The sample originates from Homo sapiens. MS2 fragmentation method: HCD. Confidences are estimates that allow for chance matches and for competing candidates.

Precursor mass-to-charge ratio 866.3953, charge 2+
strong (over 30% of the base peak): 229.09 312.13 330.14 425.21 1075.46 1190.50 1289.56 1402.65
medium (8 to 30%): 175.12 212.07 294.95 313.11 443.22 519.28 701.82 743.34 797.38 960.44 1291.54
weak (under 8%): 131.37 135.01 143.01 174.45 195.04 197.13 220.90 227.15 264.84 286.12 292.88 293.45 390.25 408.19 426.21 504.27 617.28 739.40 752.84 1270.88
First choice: NNTLVDDYYDESKR
Estimated confidence: 99%
PTMs: none; Molecular formula: C73H110N20O29; Calculated monoisotopic mass: 1730.7748 Da; Precursor mass error: +0.7 ppm; Share of listed intensity explained: 82%; Backbone bonds with an ion: 10 of 13; Protein: Interleukin-1 receptor-like 2 (IL1RL2, Q9HB29); Position in protein: 266-279
Fragment ions:
- 175.12: y1
- 212.07: b2-NH3
- 229.09: b2
- 312.13: b3-H2O
- 313.11: b3-NH3
- 330.14: b3
- 390.25: y3
- 425.21: b4-H2O
- 443.22: b4
- 519.28: y4
- 701.82: y11 2+
- 743.34: y12-H2O 2+
- 797.38: y6
- 960.44: y7
- 1075.46: y8
- 1190.50: y9
- 1289.56: y10
- 1402.65: y11